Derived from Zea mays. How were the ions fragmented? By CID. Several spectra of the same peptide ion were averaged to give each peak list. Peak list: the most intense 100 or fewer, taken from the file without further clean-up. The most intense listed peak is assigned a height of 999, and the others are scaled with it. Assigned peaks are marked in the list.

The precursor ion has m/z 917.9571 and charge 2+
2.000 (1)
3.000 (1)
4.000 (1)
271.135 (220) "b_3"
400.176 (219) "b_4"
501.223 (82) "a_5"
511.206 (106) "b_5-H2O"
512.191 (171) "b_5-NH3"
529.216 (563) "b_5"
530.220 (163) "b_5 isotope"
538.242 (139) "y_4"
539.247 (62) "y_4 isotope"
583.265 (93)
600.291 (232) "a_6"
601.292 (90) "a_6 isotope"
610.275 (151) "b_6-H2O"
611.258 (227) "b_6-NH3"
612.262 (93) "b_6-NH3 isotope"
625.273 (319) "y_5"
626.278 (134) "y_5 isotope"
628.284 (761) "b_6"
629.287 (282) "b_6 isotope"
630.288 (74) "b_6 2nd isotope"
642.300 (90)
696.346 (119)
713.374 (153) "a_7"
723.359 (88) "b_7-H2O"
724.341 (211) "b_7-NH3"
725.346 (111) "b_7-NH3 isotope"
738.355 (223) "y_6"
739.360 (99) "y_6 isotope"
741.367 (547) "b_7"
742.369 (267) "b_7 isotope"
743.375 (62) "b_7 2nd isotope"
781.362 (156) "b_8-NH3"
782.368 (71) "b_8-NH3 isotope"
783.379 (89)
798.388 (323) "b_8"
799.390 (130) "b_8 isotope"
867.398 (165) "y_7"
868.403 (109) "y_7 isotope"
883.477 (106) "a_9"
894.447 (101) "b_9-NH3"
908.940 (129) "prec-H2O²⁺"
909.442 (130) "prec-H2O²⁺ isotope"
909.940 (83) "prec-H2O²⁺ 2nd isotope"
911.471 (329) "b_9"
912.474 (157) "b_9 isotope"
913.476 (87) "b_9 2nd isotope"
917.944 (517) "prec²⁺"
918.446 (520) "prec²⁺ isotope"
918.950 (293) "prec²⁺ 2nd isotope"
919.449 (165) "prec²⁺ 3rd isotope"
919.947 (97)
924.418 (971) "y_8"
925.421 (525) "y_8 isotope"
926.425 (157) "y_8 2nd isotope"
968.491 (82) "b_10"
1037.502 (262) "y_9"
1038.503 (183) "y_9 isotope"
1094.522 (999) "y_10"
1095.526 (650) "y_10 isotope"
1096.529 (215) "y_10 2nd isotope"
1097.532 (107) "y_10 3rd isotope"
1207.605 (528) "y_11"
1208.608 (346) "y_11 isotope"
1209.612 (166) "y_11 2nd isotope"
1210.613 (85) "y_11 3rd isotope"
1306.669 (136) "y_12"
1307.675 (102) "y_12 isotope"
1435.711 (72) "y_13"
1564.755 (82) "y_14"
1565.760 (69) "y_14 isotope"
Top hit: NGVEEVLGLGELSDFEK
Reliability: near certain
Matched intensity: 97%
Bonds covered: 11 of 16